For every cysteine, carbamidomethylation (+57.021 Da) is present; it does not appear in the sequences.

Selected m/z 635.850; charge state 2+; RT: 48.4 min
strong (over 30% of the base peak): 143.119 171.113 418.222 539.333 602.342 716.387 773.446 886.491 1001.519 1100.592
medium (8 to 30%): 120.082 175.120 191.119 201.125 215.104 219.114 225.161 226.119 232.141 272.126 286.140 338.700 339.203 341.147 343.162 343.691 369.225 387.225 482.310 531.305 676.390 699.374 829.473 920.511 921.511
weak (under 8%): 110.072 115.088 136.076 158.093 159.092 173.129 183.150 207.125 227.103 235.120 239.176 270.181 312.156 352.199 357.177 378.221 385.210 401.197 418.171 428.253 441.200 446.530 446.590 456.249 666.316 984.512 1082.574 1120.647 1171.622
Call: VAVDGINALWGR
Conf.: very high, 99%
Modified residues: none | Calculated mass: 1269.6830 Da | Intensity explained: 56% | Cleavages seen: 11 of 11 | Protein match: Small ribosomal subunit protein mS29 (DAP3, P51398) | Protein positions: 260-271 | Species: Homo sapiens | Neutral mass: 1269.685 Da
Peak identities: 143.119 is a2, 158.093 is y1-NH3, 159.092 is imm. W, 171.113 is b2, 175.120 is y1, 215.104 is VD internal, 232.141 is y2, 270.181 is b3, 272.126 is VDG internal, 286.140 is AVD internal, 343.162 is AVDG internal, 385.210 is b4, 401.197 is y3-NH3, 418.222 is y3, 531.305 is y4, 602.342 is y5, 716.387 is y6, 829.473 is y7, 886.491 is y8, 1001.519 is y9, 1082.574 is y10-H2O, 1100.592 is y10, 1171.622 is y11
Another precursor seems to contribute: ISPQDLETVFPHGLPPR/3 at m/z 635.01, with 201.125 is b2, 369.225 is y3, 482.310 is y4, 539.333 is y5, 676.390 is y6, 773.446 is y7, 920.511 is y8

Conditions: Species: Homo sapiens. Precursors were fragmented using HCD.